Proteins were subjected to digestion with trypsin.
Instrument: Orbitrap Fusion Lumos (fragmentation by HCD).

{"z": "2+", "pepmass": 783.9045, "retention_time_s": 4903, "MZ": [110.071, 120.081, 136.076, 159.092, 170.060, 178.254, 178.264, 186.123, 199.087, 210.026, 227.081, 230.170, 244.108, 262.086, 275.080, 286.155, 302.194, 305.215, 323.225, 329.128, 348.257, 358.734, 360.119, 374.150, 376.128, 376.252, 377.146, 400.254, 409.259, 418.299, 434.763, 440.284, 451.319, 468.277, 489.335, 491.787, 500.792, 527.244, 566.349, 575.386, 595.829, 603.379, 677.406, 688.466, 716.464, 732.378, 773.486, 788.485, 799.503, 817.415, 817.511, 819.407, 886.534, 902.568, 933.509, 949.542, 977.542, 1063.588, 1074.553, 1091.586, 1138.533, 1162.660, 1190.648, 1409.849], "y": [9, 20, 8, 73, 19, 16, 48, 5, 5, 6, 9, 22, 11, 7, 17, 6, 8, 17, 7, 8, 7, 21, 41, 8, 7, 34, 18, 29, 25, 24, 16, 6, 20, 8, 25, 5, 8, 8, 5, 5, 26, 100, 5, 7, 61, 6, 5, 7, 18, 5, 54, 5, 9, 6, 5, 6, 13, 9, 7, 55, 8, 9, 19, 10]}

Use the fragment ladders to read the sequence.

Converting the precursor at m/z 783.9045 (2+) to neutral mass gives 1565.794 Da.

b-ion ladder, read starting at the N-terminus, from a single proton (1.007):
b1 376.252: +375.245 = A with the terminal +304.21
b2 489.335: +113.083 = L/I
b3 603.379: +114.044 = N
b4 716.464: +113.085 = L/I
b5 817.511: +101.047 = T
b6 977.542: +160.031 = C(+57.02)
b7 1091.586: +114.044 = N
b8 1190.648: +99.062 = V
Gap between the last b ion and the whole peptide (MH+, less water): 358.14 = an open gap

From these steps alone: [+304.2071]-ALNLTC[+57.0215]NV[358.14 Da]. Mass does not tell L from I, so L stands for either.

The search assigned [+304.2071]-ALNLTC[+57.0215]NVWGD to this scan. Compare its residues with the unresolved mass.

358.14 = WGD (calculated 358.128)
The whole peptide comes to 1565.783 Da, against 1565.794 measured.

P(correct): 0.90
Fragment annotation: 159.092 Imm-W; 244.108 WG internal; 262.086 TC[+57.0215] internal; 275.080 C[+57.0215]N internal; 286.155 VW internal; 305.215 cleaved tag; 348.257 a1+; 374.150 C[+57.0215]NV internal; 376.128 TC[+57.0215]N internal; 376.252 b1+; 377.146 y3+; 489.335 b2+; 575.386 a3+; 603.379 b3+; 688.466 a4+; 716.464 b4+; 799.503 b5-H2O+; 817.511 b5+; 949.542 a6+; 977.542 b6+; 1063.588 a7+; 1074.553 b7-NH3+; 1091.586 b7+; 1162.660 a8+; 1190.648 b8+